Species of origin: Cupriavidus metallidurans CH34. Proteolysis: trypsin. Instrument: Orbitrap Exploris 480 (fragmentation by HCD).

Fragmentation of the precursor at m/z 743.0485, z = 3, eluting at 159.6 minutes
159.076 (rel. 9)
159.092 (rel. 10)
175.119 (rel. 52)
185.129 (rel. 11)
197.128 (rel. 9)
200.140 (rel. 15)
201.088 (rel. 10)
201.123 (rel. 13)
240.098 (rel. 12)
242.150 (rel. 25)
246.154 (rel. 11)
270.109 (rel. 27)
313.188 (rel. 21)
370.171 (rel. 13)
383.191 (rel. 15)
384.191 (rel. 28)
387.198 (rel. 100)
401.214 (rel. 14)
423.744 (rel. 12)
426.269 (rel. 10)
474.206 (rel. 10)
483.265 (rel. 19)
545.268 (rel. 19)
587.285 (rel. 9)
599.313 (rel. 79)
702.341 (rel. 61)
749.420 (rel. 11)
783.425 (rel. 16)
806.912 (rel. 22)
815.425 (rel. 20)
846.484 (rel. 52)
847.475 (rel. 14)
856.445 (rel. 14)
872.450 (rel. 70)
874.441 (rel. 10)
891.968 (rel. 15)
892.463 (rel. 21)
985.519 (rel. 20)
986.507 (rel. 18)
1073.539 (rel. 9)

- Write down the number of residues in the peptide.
  20 residues long.

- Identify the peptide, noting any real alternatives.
  LQALVEEMAEQLGISIDPDR (confident)

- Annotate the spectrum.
  m/z 387.198: y3
m/z 872.450: y8
m/z 702.341: y6
m/z 175.119: y1
m/z 242.150: b2
m/z 313.188: b3
m/z 815.425: y7
m/z 783.425: b7
m/z 370.171: y3-NH3
m/z 201.123: int IS
m/z 185.129: int AL
m/z 426.269: b4
m/z 201.088: int AE